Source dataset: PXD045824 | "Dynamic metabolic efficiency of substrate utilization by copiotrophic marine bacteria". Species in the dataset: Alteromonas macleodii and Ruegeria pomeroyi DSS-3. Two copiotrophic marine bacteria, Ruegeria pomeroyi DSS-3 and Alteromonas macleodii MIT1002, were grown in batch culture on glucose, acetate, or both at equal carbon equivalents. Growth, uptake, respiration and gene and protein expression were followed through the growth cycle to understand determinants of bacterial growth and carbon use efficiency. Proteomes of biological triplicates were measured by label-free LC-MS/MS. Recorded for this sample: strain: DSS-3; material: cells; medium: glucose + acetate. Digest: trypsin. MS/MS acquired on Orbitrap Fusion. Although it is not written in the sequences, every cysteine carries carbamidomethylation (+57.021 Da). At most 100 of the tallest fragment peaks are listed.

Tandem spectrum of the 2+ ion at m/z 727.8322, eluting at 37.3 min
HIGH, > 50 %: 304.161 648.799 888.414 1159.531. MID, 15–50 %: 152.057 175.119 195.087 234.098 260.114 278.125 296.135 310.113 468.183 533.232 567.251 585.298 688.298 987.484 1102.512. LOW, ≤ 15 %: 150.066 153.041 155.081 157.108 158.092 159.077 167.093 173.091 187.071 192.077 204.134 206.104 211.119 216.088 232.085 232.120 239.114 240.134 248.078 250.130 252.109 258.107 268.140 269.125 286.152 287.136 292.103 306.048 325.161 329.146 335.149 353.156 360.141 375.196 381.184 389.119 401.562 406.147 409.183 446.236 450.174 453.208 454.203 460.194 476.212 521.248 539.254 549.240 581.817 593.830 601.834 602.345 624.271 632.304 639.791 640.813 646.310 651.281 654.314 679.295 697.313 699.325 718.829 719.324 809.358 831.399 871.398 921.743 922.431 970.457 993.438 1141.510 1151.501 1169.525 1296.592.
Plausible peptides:
1. GTHGDVGGQLGGDER	99%
Formula: C57H91N21O24
Matched intensity: 76%
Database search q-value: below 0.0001
Source protein: T6SS Phospholipase effector Tle1-like catalytic domain-containing protein (SPO3018, Q5LP34)
Protein positions: 255-269
Taxon: Ruegeria pomeroyi
Neutral mass: 1453.650 Da
Order taken from the database: G8-Q9, G12-D13
Peak identities:
304.16: y2
1159.53: y12
888.41: y9
648.80: y13(2+)
987.48: y10
296.14: b3
175.12: y1
468.18: b5
1102.51: y11
567.25: b6
195.09: int(HG)
278.13: b3-18
533.23: y5
310.11: int(HGD)
831.40: y8
353.16: b4
539.25: a6
646.31: y6
409.18: int(HGDV)
450.17: b5-18
1151.50: b13
719.32: prec-17(2+)
699.33: y14(2+)
718.83: prec-18(2+)
325.16: a4
809.36: b9
549.24: b6-18
239.11: int(TH)
922.43: b10
211.12: int(TH-28)
268.14: a3
287.14: y2-17
639.79: y13-18(2+)
1296.59: y13
476.21: y4
1141.51: y12-18
871.40: y9-17
335.15: b4-18
624.27: b7
970.46: y10-17
286.15: y2-18
329.15: int(GDVG)
167.09: int(HG-28)
158.09: y1-17
453.21: b10-17(2+)
157.11: y1-18
159.08: b2